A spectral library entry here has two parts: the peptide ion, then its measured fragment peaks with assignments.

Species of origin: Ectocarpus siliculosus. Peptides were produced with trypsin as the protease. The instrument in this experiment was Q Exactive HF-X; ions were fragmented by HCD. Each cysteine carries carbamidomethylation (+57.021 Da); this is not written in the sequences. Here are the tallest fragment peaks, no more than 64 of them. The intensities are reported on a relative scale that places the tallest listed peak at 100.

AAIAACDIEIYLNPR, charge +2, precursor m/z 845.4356
#1 120.0807 / 100
#2 129.1022 / 36
#3 136.0754 / 43 Y immonium
#4 147.1126 / 22
#5 173.1284 / 18
#6 175.1188 / 30 y1
#7 182.0450 / 12
#8 185.1279 / 17
#9 187.1438 / 14
#10 201.1230 / 18
#11 207.1122 / 15
#12 211.1435 / 13
#13 214.1187 / 14
#14 215.1390 / 15
#15 228.1337 / 15
#16 234.1448 / 36
#17 235.1065 / 15
#18 256.1650 / 40 b3
#19 263.0692 / 16
#20 272.1708 / 25 y2
#21 285.1547 / 17
#22 297.1544 / 14
#23 327.2013 / 21 b4
#24 334.0991 / 12
#25 334.1446 / 14
#26 347.2280 / 19
#27 386.2124 / 18 y3
#28 415.2001 / 20
#29 418.2650 / 17
#30 429.2414 / 18
#31 472.2873 / 16
#32 489.3022 / 29
#33 499.2988 / 12 y4
#34 501.2386 / 14
#35 528.2830 / 14
#36 557.7802 / 27
#37 583.7791 / 18
#38 592.2896 / 17
#39 601.2968 / 15
#40 645.3951 / 24
#41 662.3640 / 30 y5
#42 729.3596 / 13
#43 760.4236 / 15
#44 775.4485 / 16 y6
#45 796.3556 / 14
#46 816.3895 / 15
#47 839.4627 / 23
#48 856.4918 / 51
#49 857.4729 / 79
#50 887.4250 / 32
#51 904.4877 / 30 y7
#52 916.4653 / 14
#53 1001.4678 / 62
#54 1008.4406 / 13
#55 1017.5821 / 17 y8
#56 1114.5559 / 17
#57 1119.5386 / 17
#58 1132.5978 / 20 y9
#59 1143.5917 / 14
#60 1144.6040 / 18
#61 1183.5750 / 33
#62 1292.6249 / 35 y10
#63 1363.6675 / 27 y11
#64 1434.7000 / 17 y12
Confidence: confident, 99%